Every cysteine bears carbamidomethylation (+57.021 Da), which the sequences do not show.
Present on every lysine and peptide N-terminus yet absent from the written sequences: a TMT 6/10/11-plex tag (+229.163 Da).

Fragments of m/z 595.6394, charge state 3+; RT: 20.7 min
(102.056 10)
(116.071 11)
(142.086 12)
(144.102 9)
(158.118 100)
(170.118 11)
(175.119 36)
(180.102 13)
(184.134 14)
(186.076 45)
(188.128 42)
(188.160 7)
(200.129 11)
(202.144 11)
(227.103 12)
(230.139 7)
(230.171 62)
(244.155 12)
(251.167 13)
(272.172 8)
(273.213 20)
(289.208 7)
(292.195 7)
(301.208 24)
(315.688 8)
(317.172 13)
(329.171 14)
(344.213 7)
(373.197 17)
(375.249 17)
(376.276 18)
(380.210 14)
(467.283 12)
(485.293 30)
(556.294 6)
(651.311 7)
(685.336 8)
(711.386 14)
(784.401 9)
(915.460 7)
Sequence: APSPEAEDEEVARR (0.99)
Modifications: only the fixed ones
Precursor error: +3.4 ppm
Explained intensity: 35%
Cleavages seen: 7 of 13
Taxon: Mus musculus
Peak assignments: 230.171 (cleaved tag); 175.119 (y1); 485.293 (b3); 301.208 (b1); 273.213 (a1); 711.386 (b5); 380.210 (y6++); 251.167 (y4++); 467.283 (b3-H2O); 102.056 (imm. E); 315.688 (y5++)

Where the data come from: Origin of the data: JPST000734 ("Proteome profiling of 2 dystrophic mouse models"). The biological source of the sample is Mus musculus. Experimental condition: strain: C57BL/6 background; material: tibialis anterior muscle; health: mixed: healthy and Duchenne muscular dystrophy models; time: 80 weeks of age; multiplexed genotypes: wild type, mdx, mdx52 (3 mice each); fraction: IEF fraction 37. The protein sample was treated with trypsin for digestion. Fragmentation: HCD; instrument: Q Exactive.